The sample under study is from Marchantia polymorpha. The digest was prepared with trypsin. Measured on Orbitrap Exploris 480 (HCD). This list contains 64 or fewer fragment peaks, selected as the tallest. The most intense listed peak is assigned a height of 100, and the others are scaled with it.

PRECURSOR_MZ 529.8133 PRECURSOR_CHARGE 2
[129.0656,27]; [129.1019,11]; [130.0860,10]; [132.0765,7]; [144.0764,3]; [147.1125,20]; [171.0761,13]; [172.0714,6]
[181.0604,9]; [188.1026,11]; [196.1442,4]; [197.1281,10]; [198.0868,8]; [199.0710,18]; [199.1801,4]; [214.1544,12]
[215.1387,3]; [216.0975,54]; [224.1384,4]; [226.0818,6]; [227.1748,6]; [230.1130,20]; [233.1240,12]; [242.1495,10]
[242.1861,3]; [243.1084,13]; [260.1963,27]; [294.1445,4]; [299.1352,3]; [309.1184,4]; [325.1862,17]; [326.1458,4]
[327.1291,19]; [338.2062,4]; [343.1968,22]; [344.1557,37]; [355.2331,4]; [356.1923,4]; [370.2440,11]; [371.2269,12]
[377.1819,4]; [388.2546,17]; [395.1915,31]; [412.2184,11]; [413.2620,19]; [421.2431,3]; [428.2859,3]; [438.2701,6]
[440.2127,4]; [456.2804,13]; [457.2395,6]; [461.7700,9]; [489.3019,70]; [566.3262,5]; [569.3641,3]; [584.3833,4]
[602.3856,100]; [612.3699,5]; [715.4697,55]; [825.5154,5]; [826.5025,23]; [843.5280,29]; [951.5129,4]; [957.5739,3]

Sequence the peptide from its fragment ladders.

Converting the precursor at m/z 529.8133 (2+) to neutral mass gives 1057.612 Da.

y series, C-terminal end first, starting from the mass of water plus a proton (19.018):
y1 147.1125: +128.0947 = K
y2 260.1963: +113.0838 = L/I
y3 388.2546: +128.0583 = Q
y4 489.3019: +101.0473 = T
y5 602.3856: +113.0837 = L/I
y6 715.4697: +113.0841 = L/I
y7 843.5280: +128.0583 = Q
y8 957.5739: +114.0459 = N
From the final y ion to the full peptide (MH+): 101.05 = T

b series, reading in from the N-terminus, initial value a proton (1.007):
b2 216.0975: +215.0902 = possibly N + T, or Q + S (order not shown)
b3 344.1557: +128.0582 = Q
b4 457.2395: +113.0838 = L/I

The match is TNQIITQLK (calculated mass 1057.613 Da). These steps cannot tell L from I.

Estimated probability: 0.99
Labelled peaks: 129.1019 [y1-18], 130.0860 [y1-17], 147.1125 [y1], 188.1026 [a2], 197.1281 [internal IT-18], 198.0868 [b2-18], 199.0710 [b2-17], 199.1801 [internal II-28], 214.1544 [internal QI-28], 215.1387 [internal IT], 216.0975 [b2], 227.1748 [internal II], 230.1130 [internal TQ], 242.1495 [internal QI], 242.1861 [y2-18], 243.1084 [internal NQ], 260.1963 [y2], 325.1862 [internal ITQ-18], 326.1458 [b3-18], 327.1291 [b3-17], 343.1968 [internal ITQ], 344.1557 [b3], 355.2331 [internal QII], 356.1923 [internal NQI], 370.2440 [y3-18], 371.2269 [y3-17], 388.2546 [y3], 413.2620 [y7-18^2], 440.2127 [b4-17], 456.2804 [internal QIIT], 457.2395 [b4], 489.3019 [y4], 602.3856 [y5], 715.4697 [y6], 825.5154 [y7-18], 826.5025 [y7-17], 843.5280 [y7], 957.5739 [y8]